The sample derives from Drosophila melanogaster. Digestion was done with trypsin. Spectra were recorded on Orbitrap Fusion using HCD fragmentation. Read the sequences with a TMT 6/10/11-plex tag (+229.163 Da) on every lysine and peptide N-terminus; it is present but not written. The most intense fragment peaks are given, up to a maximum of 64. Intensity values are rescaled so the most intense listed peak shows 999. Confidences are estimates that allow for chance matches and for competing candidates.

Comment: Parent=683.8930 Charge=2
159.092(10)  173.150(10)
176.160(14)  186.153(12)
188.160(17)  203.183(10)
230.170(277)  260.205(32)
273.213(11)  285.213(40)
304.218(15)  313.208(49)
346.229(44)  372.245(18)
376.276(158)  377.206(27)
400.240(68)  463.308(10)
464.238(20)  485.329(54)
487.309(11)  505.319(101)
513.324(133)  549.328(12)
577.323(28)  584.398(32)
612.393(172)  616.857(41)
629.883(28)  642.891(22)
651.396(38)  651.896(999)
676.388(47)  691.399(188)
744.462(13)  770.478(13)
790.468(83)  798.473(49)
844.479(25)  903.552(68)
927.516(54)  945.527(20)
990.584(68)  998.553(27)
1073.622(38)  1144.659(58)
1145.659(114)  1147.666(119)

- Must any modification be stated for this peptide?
  Yes. The peptide carries the following: oxidation on M1.

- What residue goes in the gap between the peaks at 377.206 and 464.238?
  They sit 87.032 apart, and that matches serine (S) (residue mass 87.032).

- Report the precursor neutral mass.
  1365.771 Da, i.e. (m/z − 1.00728) × 2.

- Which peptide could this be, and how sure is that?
  M[+15.9949]SLVWEK
ID confidence: confident, 99%

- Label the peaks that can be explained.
  651.896 (prec-CH4SO²⁺), 230.170 (tag ion), 691.399 (y3), 612.393 (b4-CH4SO), 376.276 (y1), 513.324 (b3-CH4SO), 505.319 (y2), 790.468 (y4), 400.240 (b2-CH4SO), 990.584 (y6), 903.552 (y5), 927.516 (b6-CH4SO), 798.473 (b5-CH4SO), 676.388 (b4), 577.323 (b3), 377.206 (b1), 464.238 (b2), 549.328 (a3), 487.309 (y2-H2O), 159.092 (imm W)

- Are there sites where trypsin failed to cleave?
  None present.

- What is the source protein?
  dihydropyrimidinase (CRMP, Q8IPQ2), residues 371 to 377.

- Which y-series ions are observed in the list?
  y1, y2, y3, y4, y5 and y6.

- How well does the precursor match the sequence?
  The calculated m/z comes out at 683.8939, for an error of -1.3 ppm.